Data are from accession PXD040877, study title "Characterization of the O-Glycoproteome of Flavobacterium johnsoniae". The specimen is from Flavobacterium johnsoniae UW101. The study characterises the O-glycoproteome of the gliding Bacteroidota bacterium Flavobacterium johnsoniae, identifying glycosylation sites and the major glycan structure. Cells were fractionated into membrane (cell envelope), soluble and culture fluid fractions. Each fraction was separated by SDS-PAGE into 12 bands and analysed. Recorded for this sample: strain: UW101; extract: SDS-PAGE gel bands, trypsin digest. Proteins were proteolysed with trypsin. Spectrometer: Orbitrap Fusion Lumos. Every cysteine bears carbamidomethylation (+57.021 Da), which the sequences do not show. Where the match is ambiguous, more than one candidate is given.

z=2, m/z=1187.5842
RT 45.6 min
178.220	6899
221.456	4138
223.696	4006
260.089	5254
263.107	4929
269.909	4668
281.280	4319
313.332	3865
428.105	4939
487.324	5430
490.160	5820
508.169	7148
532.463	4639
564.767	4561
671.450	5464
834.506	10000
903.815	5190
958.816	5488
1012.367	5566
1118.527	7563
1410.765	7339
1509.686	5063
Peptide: SDGM(+15.99)TIGNTANTDFVYAINIIK, probability 0.90
Mods: oxidation on M4; Elemental formula: C103H164N26O36S; Precursor mass error: +0.7 ppm; Bond coverage: 6 of 21; Taxon: Flavobacterium johnsoniae; Order not shown by the fragments: S1-G3, M4-T5, I6-A10, N11-V15, A17-I18, N19-K22
Assigned peaks: 260.089 -> b3, 487.324 -> y4, 490.160 -> b5-H2O, 508.169 -> b5, 671.450 -> y6, 834.506 -> y7, 1410.765 -> y12